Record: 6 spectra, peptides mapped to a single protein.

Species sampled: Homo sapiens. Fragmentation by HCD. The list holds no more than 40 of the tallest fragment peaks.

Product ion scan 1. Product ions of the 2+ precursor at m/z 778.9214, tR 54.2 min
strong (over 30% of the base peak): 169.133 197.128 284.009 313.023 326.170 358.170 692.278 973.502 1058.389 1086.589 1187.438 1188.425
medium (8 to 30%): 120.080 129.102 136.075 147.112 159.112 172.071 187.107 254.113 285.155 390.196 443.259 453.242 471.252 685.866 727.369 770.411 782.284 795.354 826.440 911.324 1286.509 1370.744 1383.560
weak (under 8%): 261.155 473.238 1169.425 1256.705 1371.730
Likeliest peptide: SVNGIIFVHDLTNK (high, 99%)
Fragment ions: 147.112 y1+ +K; 261.155 y2+ +N; 727.369 y6+; 826.440 y7+ +V; 973.502 y8+ +F; 1086.589 y9+ +I; 1256.705 y11+ +GI; 1370.744 y12+ +N; 685.866 y12++; 187.107 b2+ +SV; 358.170 b4+ +NG; 471.252 b5+ +I; 129.102 y1-H2O+; 453.242 b5-H2O+; 159.112 a2+; 443.259 a5+; 770.411 prec-NH3++; 285.155 internal NGI; 120.080 imm F

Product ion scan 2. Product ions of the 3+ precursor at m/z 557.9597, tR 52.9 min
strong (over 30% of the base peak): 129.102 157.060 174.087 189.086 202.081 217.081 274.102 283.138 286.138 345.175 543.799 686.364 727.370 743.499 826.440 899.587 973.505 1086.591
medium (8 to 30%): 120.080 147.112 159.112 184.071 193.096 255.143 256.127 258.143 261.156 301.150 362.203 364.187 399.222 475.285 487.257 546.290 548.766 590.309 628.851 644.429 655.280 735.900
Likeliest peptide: NSVN(+0.98)GIIFVHDLTNK (high, 99%)
Fragment ions: 147.112 y1+ +K; 261.156 y2+ +N; 362.203 y3+ +T; 475.285 y4+ +L; 590.309 y5+ +D; 727.370 y6+ +H; 364.187 y6++; 826.440 y7+ +V; 973.505 y8+ +F; 487.257 y8++; 1086.591 y9+ +I; 543.799 y9++; 628.851 y11++ +GI; 686.364 y12++ +N(+0.98); 735.900 y13++ +V; 202.081 b2+ +NS; 301.150 b3+ +V; 129.102 y1-H2O+; 345.175 y3-NH3+; 184.071 b2-H2O+; 283.138 b3-H2O+; 174.087 a2+; 286.138 internal N(+0.98)GI; 399.222 internal N(+0.98)GII; 120.080 imm F

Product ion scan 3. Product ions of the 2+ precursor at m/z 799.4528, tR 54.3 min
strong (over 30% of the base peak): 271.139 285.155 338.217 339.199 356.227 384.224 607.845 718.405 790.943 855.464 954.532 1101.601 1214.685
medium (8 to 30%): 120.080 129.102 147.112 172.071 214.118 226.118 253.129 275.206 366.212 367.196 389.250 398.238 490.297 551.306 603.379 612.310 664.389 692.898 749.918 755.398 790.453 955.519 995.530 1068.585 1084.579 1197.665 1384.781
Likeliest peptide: VNGIIFVHDLTNKK (high, 99%)
Fragment ions: 147.112 y1+ +K; 275.206 y2+ +K; 389.250 y3+ +N; 490.297 y4+ +T; 603.379 y5+ +L; 718.405 y6+ +D; 855.464 y7+ +H; 954.532 y8+ +V; 1101.601 y9+ +F; 551.306 y9++; 1214.685 y10+ +I; 607.845 y10++; 664.389 y11++ +I; 1384.781 y12+ +G; 692.898 y12++; 749.918 y13++ +N; 214.118 b2+ +VN; 271.139 b3+ +G; 384.224 b4+ +I; 995.530 b9+; 129.102 y1-H2O+; 1084.579 y9-NH3+; 1197.665 y10-NH3+; 253.129 b3-H2O+; 366.212 b4-H2O+; 367.196 b4-NH3+; 356.227 a4+; 790.453 prec-H2O++; 790.943 prec-NH3++; 172.071 internal NG; 285.155 internal NGI; 398.238 internal NGII; 120.080 imm F

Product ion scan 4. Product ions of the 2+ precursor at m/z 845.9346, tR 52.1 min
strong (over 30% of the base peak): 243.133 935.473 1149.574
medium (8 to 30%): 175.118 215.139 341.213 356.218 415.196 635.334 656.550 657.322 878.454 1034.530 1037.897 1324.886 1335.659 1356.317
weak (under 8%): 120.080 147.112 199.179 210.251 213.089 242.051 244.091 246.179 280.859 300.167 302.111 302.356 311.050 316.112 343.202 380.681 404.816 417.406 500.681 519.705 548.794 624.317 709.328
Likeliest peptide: IELWDVGGSVGSASSVK (high, 99%)
Fragment ions: 147.112 y1+ +K; 246.179 y2+ +V; 635.334 y7+; 878.454 y10+ +GSV; 935.473 y11+ +G; 1034.530 y12+ +V; 1149.574 y13+ +D; 1335.659 y14+ +W; 243.133 b2+ +IE; 356.218 b3+ +L; 657.322 b5+ +WD; 215.139 a2+; 300.167 internal LW; 302.111 internal WD; 415.196 internal LWD

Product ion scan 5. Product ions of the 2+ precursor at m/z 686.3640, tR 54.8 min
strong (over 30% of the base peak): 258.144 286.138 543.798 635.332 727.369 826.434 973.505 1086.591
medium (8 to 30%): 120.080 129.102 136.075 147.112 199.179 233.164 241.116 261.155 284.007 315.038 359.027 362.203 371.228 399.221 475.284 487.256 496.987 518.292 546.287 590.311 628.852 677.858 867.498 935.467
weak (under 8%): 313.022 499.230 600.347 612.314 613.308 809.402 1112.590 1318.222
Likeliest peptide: N(+0.98)GIIFVHDLTNK (high, 99%)
Fragment ions: 147.112 y1+ +K; 261.155 y2+ +N; 362.203 y3+ +T; 475.284 y4+ +L; 590.311 y5+ +D; 727.369 y6+ +H; 826.434 y7+ +V; 973.505 y8+ +F; 487.256 y8++; 1086.591 y9+ +I; 543.798 y9++; 600.347 y10++ +I; 628.852 y11++ +G; 286.138 b3+ +N(+0.98)GI; 399.221 b4+ +I; 546.287 b5+ +F; 613.308 b11++; 129.102 y1-H2O+; 809.402 y7-NH3+; 258.144 a3+; 371.228 a4+; 518.292 a5+; 677.858 prec-NH3++; 499.230 internal FVHD; 120.080 imm F

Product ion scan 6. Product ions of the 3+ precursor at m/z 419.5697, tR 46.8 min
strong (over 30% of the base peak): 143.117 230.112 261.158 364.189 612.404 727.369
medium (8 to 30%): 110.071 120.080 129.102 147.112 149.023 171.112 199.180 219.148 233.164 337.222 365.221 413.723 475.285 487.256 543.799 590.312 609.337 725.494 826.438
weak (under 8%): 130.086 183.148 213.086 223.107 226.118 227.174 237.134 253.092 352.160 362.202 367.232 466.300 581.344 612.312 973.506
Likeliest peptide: GIIFVHDLTNK (high, 99%)
Fragment ions: 147.112 y1+ +K; 261.158 y2+ +N; 362.202 y3+ +T; 475.285 y4+ +L; 590.312 y5+ +D; 727.369 y6+ +H; 364.189 y6++; 826.438 y7+ +V; 413.723 y7++; 973.506 y8+ +F; 487.256 y8++; 543.799 y9++ +I; 171.112 b2+ +GI; 129.102 y1-H2O+; 130.086 y1-NH3+; 143.117 a2+; 199.180 internal II-CO; 227.174 internal II; 237.134 internal VH; 253.092 internal HD; 352.160 internal VHD; 110.071 imm H; 120.080 imm F

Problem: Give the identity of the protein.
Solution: Rab-like protein 3 (RABL3, Q5HYI8).

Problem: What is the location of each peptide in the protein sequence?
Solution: IELWDVGGSVGSASSVK (62-78), NSVNGIIFVHDLTNK (86-100), SVNGIIFVHDLTNK (87-100), VNGIIFVHDLTNKK (88-101), NGIIFVHDLTNK (89-100), GIIFVHDLTNK (90-100).

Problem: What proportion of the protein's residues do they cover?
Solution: They cover 33 of 236 residues (14%).